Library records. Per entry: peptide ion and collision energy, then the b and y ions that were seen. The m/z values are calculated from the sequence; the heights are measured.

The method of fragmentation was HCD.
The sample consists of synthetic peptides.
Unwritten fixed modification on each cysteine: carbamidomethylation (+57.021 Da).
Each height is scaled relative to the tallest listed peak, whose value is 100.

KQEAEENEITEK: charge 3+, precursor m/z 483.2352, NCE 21
147.113 23 y1
245.647 6 y4(2+)
257.161 6 b2
276.155 17 y2
293.645 9 b5(2+)
358.167 7 b6(2+)
367.190 11 y6(2+)
377.203 100 y3
386.203 26 b3
415.188 7 b7(2+)
457.241 40 b4
479.709 12 b8(2+)
490.287 81 y4
496.233 15 y8(2+)
536.251 6 b9(2+)
586.283 48 b5
619.330 32 y5
715.326 25 b6
733.373 31 y6
829.369 16 b7
862.415 9 y7
958.411 6 b8

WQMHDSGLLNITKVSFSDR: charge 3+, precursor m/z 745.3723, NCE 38
175.119 89 y1
290.146 4 y2
292.126 13 b4(2+)
315.145 32 b2
377.178 5 y3
446.186 4 b3
524.246 20 y4
583.245 4 b4
611.278 82 y5
698.271 12 b5
710.347 100 y6
725.407 4 y13(2+)
838.442 51 y7
842.325 14 b7
939.489 79 y8
955.409 29 b8
1052.573 16 y9
1166.616 16 y10
1182.536 12 b10
1279.700 9 y11

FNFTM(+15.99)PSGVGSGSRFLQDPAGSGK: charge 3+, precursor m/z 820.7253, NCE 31
147.113 7 y1
204.134 11 y2
262.119 59 b2
291.166 10 y3
348.188 17 y4
409.187 9 b3
419.225 5 y5
510.235 5 b4
516.278 100 y6
631.305 8 y7
657.270 3 b5
660.339 3 y13(2+)
732.365 10 y15(2+)
759.363 2 y8
781.900 3 y16(2+)
810.410 8 y17(2+)
853.926 5 y18(2+)
872.447 2 y9
902.453 85 y19(2+)
975.971 7 y20(2+)
1019.516 1 y10
1026.494 6 y21(2+)
1100.029 4 y22(2+)
1175.617 2 y11
1319.670 2 y13
1463.724 5 y15
1619.814 2 y17
1803.898 2 y19

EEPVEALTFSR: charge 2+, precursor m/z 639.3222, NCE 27
259.092 8 b2
262.151 2 y2
356.145 1 b3
409.219 8 y3
510.280 100 y9(2+)
623.351 13 y5
694.388 19 y6
823.431 33 y7
922.499 7 y8
1019.552 21 y9

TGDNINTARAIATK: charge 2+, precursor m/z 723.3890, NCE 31
147.113 49 y1
159.076 7 b2
248.160 67 y2
274.103 14 b3
319.198 67 y3
388.146 40 b4
432.282 8 y4
501.230 30 b5
503.319 9 y5
507.752 36 b10(2+)
564.294 8 b11(2+)
586.841 62 y11(2+)
599.812 12 b12(2+)
615.273 6 b6
644.354 23 y12(2+)
650.336 10 b13(2+)
659.420 8 y6
672.865 26 y13(2+)
730.457 21 y7
831.505 31 y8
945.548 100 y9
1014.496 17 b10
1058.632 16 y10
1127.580 39 b11
1198.617 50 b12
1299.665 30 b13

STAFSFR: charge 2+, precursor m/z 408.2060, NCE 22
175.119 2 y1
189.087 30 b2
260.124 4 b3
278.648 1 y4(2+)
314.166 3 y5(2+)
322.187 3 y2
364.690 4 y6(2+)
409.219 23 y3
556.288 50 y4
627.325 100 y5
728.373 3 y6

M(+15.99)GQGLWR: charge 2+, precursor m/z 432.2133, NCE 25
175.119 25 y1
205.064 20 b2
330.185 6 y5(2+)
333.123 22 b3
361.198 40 y2
390.144 6 b4
474.282 12 y3
503.228 3 b5
531.304 100 y4
659.362 33 y5
689.308 3 b6
716.384 43 y6